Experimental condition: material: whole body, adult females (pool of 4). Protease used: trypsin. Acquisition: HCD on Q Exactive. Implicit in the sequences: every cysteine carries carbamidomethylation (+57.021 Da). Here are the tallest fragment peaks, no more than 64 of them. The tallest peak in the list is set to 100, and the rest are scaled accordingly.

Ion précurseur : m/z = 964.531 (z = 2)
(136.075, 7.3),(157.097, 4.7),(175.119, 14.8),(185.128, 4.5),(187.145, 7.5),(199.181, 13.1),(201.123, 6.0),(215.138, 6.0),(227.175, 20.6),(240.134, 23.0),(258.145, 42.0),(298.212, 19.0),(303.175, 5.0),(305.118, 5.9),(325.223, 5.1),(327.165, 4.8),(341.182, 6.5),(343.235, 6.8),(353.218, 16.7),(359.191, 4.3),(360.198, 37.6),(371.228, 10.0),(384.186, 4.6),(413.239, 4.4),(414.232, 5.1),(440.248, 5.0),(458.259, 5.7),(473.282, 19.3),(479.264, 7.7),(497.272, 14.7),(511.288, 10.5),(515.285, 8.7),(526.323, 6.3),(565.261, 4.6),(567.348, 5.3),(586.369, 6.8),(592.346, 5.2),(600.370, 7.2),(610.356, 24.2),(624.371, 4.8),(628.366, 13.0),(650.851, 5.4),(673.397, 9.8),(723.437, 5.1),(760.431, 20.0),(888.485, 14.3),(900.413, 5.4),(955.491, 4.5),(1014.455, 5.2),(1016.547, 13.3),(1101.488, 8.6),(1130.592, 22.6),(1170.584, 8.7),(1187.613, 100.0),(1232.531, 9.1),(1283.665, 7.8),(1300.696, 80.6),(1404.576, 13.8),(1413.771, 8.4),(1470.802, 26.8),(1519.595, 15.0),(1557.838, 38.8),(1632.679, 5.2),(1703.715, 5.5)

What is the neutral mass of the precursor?
1927.047 Da = 2 × (m/z − 1.00728).

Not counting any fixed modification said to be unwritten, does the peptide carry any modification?
No, nothing to report.

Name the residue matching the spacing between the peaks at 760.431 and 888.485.
Gap 128.054: glutamine (Q), residue mass 128.059.

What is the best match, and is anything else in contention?
* GVTISGILGNQQSSLLGQR - 0.99

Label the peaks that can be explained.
{"y1": 175.119, "y2": 303.175, "y3": 360.198, "y4": 473.282, "y5": 586.369, "y6": 673.397, "y7": 760.431, "y8": 888.485, "y9": 1016.547, "y10": 1130.592, "y11": 1187.613, "y12": 1300.696, "y12^2": 650.851, "y13": 1413.771, "y14": 1470.802, "y15": 1557.838, "b2": 157.097, "b3": 258.145, "b4": 371.228, "b5": 458.259, "b6": 515.285, "b7": 628.366, "y11-NH3": 1170.584, "y12-NH3": 1283.665, "b3-H2O": 240.134, "b4-H2O": 353.218, "b5-H2O": 440.248, "b6-H2O": 497.272, "b7-H2O": 610.356, "b8-H2O": 723.437, "a4": 343.235, "a7": 600.370, "internal TI-CO": 187.145, "internal VT": 201.123, "internal TI": 215.138, "internal TISG": 359.191}
Looks chimeric with: ILALDGDMSNSTFSEAMK, 2+, precursor 965.45. Ions: b2 227.175, b3 298.212, b5 526.323, y5 565.261, y8 900.413, y9 1014.455, y10 1101.488, y11 1232.531, y13 1404.576, y14 1519.595, y15 1632.679, y16 1703.715